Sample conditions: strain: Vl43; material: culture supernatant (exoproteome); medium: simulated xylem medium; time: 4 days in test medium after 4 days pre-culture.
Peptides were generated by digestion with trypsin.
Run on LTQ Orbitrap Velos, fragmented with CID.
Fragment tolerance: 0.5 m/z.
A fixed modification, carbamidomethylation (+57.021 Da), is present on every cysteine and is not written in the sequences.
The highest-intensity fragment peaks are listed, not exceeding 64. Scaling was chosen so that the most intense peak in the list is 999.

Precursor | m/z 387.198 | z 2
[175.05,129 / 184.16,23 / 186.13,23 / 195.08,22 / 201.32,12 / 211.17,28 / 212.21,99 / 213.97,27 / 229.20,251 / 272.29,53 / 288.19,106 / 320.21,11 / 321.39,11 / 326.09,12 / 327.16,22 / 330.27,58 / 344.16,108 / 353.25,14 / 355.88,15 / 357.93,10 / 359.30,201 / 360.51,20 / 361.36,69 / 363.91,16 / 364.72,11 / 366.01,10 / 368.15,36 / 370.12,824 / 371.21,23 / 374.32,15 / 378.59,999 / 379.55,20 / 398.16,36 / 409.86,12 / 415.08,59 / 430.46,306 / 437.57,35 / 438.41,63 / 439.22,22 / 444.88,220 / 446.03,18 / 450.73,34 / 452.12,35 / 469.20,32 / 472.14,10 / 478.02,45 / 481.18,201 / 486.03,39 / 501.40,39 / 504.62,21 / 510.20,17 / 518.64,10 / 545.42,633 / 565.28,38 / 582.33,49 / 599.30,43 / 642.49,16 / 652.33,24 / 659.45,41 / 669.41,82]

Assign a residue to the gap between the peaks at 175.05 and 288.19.
The residue matching the gap of 113.14 is leucine or isoleucine (L/I), residue mass 113.08.

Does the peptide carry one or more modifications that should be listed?
No.

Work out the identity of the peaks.
175.05  y1
211.17  b2-H2O
212.21  b2-NH3
229.20  b2
288.19  y2
327.16  b3-NH3
344.16  b3
359.30  y3
378.59  precursor-H2O 2+
398.16  b4-NH3
415.08  b4
430.46  y4
469.20  b5-NH3
545.42  y5
582.33  b6-NH3
599.30  b6
659.45  y6

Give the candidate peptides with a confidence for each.
NNDAAIR
Estimated probability: 0.99

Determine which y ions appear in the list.
y1, y2, y3, y4, y5 and y6.

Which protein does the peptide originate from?
galacturonan 1,4-alpha-galacturonidase (BN1723_002575, A0A0G4LBI0), residues 450 to 456 (not unique: other genes encoding it, 4).